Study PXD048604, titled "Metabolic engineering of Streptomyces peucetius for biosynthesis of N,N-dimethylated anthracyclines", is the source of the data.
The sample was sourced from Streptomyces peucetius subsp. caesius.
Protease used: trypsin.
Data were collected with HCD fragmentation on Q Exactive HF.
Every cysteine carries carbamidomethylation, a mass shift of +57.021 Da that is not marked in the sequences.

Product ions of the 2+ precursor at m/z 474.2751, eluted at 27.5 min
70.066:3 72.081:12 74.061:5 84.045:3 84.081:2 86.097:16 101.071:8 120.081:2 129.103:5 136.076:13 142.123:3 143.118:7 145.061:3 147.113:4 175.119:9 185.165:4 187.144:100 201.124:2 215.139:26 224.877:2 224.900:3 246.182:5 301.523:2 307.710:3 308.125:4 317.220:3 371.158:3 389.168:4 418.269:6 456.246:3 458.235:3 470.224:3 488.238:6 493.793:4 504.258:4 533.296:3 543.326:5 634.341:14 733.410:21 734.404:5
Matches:
* TLVTDTAVK: 99%
Modifications: none | Chemical formula: C41H74N10O15 | Calculated mass: 946.5335 Da | Precursor error: +2.3 ppm | Matched intensity: 69% | Bonds covered: 7 of 8 | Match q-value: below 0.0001 | Protein: Thioesterase family protein (OGH68_27430, A0ABY6ICU6) | Location: 2-10
Interpreted peaks: 72.081 imm V, 74.061 a1, 84.081 imm K-17, 86.097 imm L/I, 129.103 y1-18, 147.113 y1, 187.144 a2, 201.124 y4-17(2+), 215.139 b2, 246.182 y2, 317.220 y3, 389.168 int TDTA, 418.269 y4, 533.296 y5, 634.341 y6, 733.410 y7